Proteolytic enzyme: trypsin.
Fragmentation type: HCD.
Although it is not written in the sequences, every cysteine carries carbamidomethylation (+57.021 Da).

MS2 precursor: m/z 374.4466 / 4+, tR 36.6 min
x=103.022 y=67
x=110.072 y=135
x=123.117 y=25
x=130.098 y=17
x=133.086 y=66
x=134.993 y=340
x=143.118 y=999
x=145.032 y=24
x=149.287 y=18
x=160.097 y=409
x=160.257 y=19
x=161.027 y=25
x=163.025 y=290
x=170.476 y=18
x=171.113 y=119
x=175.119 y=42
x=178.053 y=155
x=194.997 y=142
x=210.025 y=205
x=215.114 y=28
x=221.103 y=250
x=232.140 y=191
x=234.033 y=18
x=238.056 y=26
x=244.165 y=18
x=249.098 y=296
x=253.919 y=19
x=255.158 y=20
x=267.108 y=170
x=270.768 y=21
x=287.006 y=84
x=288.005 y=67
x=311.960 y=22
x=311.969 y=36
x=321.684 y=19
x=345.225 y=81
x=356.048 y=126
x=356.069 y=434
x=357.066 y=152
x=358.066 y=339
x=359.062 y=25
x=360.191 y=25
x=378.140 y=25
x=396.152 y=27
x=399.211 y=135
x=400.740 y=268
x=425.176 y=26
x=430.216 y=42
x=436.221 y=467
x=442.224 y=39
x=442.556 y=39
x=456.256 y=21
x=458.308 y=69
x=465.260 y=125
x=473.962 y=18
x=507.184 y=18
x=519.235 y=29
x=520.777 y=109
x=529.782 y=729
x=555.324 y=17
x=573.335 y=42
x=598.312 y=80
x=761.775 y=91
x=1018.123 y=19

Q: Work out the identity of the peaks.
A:
175.119,y1 +R
232.140,y2 +G
345.225,y3 +L
458.308,y4 +L
573.335,y5 +D
400.740,y7++ +AR
465.260,y8++ +E
529.782,y9++ +E
598.312,y10++ +H
399.211,y10+++
442.224,y11+++ +E
360.191,y12++++ +L
171.113,b2 +GL
519.235,b9++
215.114,y2-NH3
555.324,y5-H2O
456.256,y8-H2O++
520.777,y9-H2O++
143.118,a2
249.098,int EH-H2O
267.108,int EH
378.140,int EHE-H2O
396.152,int EHE
110.072,immonium H
442.556,y11+++ iso1

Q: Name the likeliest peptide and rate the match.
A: {"GLEHEEARDLLGR": "99%"}